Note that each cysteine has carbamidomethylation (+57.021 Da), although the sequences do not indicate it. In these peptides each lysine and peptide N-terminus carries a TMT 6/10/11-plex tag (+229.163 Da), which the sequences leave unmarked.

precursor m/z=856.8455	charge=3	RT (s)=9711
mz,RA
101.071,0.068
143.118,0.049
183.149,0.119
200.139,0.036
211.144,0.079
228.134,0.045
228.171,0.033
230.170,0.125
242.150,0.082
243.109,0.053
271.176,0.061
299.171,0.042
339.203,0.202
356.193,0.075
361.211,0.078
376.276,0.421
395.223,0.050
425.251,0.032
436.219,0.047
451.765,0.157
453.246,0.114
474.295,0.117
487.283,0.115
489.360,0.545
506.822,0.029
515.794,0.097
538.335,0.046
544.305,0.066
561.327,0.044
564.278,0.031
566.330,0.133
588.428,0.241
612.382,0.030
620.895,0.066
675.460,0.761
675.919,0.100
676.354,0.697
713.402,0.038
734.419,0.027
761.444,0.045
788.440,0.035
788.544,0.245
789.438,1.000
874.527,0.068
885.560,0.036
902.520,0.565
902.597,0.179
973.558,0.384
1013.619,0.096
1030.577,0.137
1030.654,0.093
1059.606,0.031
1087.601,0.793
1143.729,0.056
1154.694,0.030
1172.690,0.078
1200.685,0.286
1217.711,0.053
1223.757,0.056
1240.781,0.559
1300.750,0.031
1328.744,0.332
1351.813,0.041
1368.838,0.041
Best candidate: MISDLIAGGIQPLQNLSVLK (0.99)
Modifications: only the fixed ones
Formula: C110[13C]8H204N26[15N]2O32S
Precursor error: +0.8 ppm
Bonds covered: 18 of 19
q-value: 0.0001
Protein's organism: Felis catus
Measured neutral mass: 2567.515 Da
Assignments:
376.276 y1 +K
489.360 y2 +L
588.428 y3 +V
675.460 y4 +S
788.544 y5 +L
1030.654 y7 +QN
1143.729 y8 +L
1240.781 y9 +P
620.895 y9++
1368.838 y10 +Q
361.211 b1 +M
474.295 b2 +I
561.327 b3 +S
676.354 b4 +D
789.438 b5 +L
902.520 b6 +I
973.558 b7 +A
1030.577 b8 +G
1087.601 b9 +G
1200.685 b10 +I
1328.744 b11 +Q
885.560 y6-NH3
1013.619 y7-NH3
506.822 y7-H2O++
1223.757 y9-NH3
612.382 y9-NH3++
1351.813 y10-NH3
675.919 y10-H2O++
761.444 a5
874.527 a6
1059.606 a9
1172.690 a10
1300.750 a11
183.149 int. PL-CO
200.139 int. NL-CO
211.144 int. PL
228.134 int. NL
242.150 int. IQ
243.109 int. QN
299.171 int. GIQ
339.203 int. IQP
356.193 int. LQN
453.246 int. PLQN
566.330 int. PLQNL
101.071 imm Q
230.170 tag ion

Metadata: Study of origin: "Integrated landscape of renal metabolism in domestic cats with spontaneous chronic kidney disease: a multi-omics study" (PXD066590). Organism(s): Felis catus. The sample: material: kidney medulla. Protein digestion was performed with trypsin. Instrument | Orbitrap Fusion Lumos.